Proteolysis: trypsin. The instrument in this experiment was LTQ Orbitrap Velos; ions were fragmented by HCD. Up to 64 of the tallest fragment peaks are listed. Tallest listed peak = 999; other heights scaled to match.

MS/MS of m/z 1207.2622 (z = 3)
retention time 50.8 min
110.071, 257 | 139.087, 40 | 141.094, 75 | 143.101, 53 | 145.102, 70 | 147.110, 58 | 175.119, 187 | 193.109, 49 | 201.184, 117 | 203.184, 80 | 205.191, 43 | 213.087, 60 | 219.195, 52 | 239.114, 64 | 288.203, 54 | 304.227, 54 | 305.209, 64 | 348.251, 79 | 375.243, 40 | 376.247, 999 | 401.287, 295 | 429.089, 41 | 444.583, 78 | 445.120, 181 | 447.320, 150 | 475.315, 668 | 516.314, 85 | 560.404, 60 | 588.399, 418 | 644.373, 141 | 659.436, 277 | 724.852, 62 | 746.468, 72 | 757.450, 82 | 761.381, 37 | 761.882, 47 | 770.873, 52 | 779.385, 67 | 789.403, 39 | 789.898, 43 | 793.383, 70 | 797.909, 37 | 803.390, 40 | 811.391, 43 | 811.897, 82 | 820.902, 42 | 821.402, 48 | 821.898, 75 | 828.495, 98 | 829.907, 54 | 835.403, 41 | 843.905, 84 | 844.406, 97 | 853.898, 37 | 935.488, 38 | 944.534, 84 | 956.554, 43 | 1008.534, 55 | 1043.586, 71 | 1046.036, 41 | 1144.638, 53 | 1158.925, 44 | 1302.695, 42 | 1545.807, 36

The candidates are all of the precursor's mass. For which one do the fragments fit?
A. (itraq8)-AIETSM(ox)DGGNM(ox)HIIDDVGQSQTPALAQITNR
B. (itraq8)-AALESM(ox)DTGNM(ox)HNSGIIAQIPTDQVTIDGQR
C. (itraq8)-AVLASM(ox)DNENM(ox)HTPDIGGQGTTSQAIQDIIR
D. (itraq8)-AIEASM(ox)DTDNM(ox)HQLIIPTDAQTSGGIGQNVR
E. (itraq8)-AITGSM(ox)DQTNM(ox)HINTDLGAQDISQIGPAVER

Chosen: C ((itraq8)-AVLASM(ox)DNENM(ox)HTPDIGGQGTTSQAIQDIIR). Matched ions (b and y): 2 for A, 2 for B, 18 for C, 2 for D and 3 for E.

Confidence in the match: firm
Ion assignments:
- 110.071: immonium H
- 175.119: y1
- 213.087: int PD
- 239.114: int HT
- 288.203: y2
- 305.209: tag ion
- 348.251: a1
- 376.247: b1
- 401.287: y3
- 447.320: a2
- 475.315: b2
- 516.314: y4
- 560.404: a3
- 588.399: b3
- 644.373: y5
- 659.436: b4
- 746.468: b5
- 757.450: y6
- 828.495: y7
- 935.488: y18++
- 944.534: b7-CH4SO
- 956.554: y8
- 1008.534: b7
- 1043.586: y9
- 1046.036: y20-NH3++
- 1144.638: y10
- 1302.695: y12